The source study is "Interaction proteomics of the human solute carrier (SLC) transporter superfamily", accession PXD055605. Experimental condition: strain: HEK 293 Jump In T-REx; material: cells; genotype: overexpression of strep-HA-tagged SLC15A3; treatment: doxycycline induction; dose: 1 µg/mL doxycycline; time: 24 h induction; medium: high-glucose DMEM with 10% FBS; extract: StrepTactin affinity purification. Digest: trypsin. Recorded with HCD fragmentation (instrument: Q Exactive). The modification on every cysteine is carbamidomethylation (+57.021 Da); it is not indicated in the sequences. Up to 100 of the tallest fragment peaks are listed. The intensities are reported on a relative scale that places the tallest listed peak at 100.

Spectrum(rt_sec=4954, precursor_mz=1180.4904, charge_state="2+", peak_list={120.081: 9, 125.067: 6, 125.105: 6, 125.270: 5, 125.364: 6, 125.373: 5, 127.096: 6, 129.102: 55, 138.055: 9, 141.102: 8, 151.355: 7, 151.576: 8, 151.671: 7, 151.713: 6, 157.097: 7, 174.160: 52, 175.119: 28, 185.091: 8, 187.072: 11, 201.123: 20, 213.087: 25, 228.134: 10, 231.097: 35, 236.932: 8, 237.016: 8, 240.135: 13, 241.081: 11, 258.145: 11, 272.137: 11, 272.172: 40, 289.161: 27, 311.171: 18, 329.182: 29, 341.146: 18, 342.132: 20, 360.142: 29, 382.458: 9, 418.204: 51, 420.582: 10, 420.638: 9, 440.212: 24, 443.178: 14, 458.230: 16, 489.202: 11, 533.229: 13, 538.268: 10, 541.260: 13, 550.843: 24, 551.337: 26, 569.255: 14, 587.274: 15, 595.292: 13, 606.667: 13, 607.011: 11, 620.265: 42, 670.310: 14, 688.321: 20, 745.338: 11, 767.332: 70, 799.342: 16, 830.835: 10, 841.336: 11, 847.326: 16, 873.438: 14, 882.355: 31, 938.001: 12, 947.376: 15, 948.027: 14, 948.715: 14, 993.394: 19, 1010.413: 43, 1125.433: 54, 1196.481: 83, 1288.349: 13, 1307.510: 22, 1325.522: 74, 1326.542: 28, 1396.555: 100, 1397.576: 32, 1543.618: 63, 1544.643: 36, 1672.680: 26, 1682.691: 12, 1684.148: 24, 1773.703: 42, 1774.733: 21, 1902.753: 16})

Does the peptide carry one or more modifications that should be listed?
No, there is none to report.

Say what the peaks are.
y(1) = 175.119; y(2) = 289.161; y(3) = 418.204; y(4) = 533.229; y(5) = 620.265; y(6) = 767.332; y(7) = 882.355; y(8) = 1010.413; y(9) = 1125.433; y(10) = 1196.481; y(11) = 1325.522; y(12) = 1396.555; y(13) = 1543.618; y(14) = 1672.680; y(15) = 1773.703; y(16) = 1902.753; b(3) = 228.134; b(4) = 329.182; b(5) = 458.230; b(6) = 587.274; b(7) = 688.321; y(2)-NH3 = 272.137; y(8)-NH3 = 993.394; y(11)-H2O = 1307.510; b(4)-H2O = 311.171; b(5)-H2O = 440.212; b(6)-H2O = 569.255; b(7)-H2O = 670.310; b(8)-H2O = 799.342; int. GV-CO = 129.102; int. GV = 157.097; int. AD = 187.072; int. VT = 201.123; int. TE-H2O = 213.087; int. TE = 231.097; int. GVT-H2O = 240.135; int. GVT = 258.145; int. TEE = 360.142; immonium F = 120.081

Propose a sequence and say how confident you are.
AGVTEETEFAEADQDFSDENR (99%)

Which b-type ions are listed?
b3, b4, b5, b6 and b7.